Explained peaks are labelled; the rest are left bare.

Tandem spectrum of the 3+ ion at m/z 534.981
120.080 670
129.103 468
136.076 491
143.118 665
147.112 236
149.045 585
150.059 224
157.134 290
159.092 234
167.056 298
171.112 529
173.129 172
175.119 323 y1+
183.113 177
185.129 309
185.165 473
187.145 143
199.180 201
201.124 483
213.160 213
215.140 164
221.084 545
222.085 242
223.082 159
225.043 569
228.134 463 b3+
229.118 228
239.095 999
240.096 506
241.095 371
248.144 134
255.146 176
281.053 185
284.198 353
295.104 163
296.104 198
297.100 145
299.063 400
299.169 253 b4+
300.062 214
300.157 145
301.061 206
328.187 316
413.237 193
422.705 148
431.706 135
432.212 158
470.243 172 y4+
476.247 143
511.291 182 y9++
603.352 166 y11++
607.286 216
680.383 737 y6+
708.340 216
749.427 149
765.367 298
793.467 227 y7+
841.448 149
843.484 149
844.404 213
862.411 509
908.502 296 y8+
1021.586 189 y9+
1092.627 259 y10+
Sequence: AGVAVIAIDLPIHGTR
Estimated probability: 0.99
Molecular formula: C72H123N21O20 | Monoisotopic mass: 1601.9253 Da | Explained intensity: 17%
Another precursor seems to contribute: AVLVDLEPGTMDSVR (3+), giving 171.112 (b2+), 284.198 (b3+), 476.247 (y4+), 607.286 (y5+), 862.411 (y8+)

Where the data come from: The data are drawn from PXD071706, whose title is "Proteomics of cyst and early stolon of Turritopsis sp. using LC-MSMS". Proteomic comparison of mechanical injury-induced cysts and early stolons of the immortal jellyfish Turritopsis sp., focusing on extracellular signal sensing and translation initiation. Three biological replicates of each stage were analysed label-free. Conditions of this sample: organism: Turritopsis sp; material: early stolon; treatment: mechanical injury. The digesting enzyme was trypsin. Tandem mass spectra were obtained on LTQ Orbitrap by means of HCD fragmentation.